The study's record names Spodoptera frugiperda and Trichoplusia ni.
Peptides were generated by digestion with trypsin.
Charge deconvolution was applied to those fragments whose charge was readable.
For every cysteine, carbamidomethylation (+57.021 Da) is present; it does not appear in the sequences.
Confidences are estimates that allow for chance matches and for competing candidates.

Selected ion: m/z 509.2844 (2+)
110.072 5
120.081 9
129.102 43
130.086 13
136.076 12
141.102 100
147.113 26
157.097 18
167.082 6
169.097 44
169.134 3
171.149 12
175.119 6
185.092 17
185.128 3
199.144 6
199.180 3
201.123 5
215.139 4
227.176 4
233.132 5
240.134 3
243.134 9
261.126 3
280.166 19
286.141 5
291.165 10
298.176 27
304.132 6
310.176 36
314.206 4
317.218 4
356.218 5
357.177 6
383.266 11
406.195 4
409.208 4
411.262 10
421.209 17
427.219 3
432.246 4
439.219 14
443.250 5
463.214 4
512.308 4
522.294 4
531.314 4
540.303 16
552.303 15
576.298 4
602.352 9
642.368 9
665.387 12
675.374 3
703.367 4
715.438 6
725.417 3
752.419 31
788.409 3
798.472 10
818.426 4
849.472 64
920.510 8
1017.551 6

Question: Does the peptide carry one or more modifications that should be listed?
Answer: None.

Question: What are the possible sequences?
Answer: {"PAPSLIEYK": "very high, 99%"}

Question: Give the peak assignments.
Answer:
  141.102 a2
  849.472 y7
  169.097 b2
  129.102 y1-H2O
  310.176 y2
  752.419 y6
  298.176 internal PSL
  147.113 y1
  280.166 internal PSL-H2O
  157.097 internal PS-CO
  185.092 internal PS
  421.209 y3-H2O
  540.303 internal PSLIE
  552.303 y4
  439.219 y3
  130.086 y1-NH3
  136.076 Imm-Y
  665.387 y5
  411.262 internal PSLI
  243.134 internal IE
  920.510 y8
  167.082 internal PS-H2O
  356.218 internal LIE
  443.250 internal SLIE
  201.123 internal SL
  703.367 internal PSLIEY
  406.195 internal IEY
  314.206 internal SLI
  227.176 internal LI
  215.139 internal IE-CO
  199.180 internal LI-CO